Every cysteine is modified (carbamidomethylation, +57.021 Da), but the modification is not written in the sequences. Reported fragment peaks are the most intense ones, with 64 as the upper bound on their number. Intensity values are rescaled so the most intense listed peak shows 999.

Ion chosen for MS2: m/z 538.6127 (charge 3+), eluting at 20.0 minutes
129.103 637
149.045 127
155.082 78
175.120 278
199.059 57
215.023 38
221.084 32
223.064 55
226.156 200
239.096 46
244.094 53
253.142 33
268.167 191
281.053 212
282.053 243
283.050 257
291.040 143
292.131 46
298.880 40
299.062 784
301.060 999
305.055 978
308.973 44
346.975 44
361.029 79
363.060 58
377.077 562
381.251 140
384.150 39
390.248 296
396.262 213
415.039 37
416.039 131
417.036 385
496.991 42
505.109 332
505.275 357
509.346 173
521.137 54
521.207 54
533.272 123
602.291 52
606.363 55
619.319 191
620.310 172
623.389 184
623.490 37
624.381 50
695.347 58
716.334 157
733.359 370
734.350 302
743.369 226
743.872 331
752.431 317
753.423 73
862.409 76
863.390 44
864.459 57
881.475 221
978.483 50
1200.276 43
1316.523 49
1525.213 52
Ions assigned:
  175.12 y1
  226.16 b2
  253.14 y4²⁺
  268.17 internal PGI
  381.25 internal PGII
  390.25 y3
  396.26 b4
  505.28 y4
  509.35 b5
  602.29 y5-NH3
  606.36 b6-NH3
  619.32 y5
  623.39 b6
  716.33 y6-NH3
  733.36 y6
  743.37 y13²⁺
  743.87 y13²⁺ iso1
  752.43 b7
  862.41 y7
  881.48 b8
Plausible peptides:
1. KPGIINEENNDSKR, 0.99
Modifications: none
Molecular formula: C66H112N22O25
Precursor mass error: -0.4 ppm
Intensity explained: 34%
Cleavages seen: 11 of 13
Protein match: Leucine-rich repeat-containing protein 49 (LRRC49, Q8IUZ0)
Order taken from the database: G3-I4, S12-K13

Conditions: Sample organism: Homo sapiens. Digestion of the proteins employed trypsin. For these spectra the fragmentation method was HCD.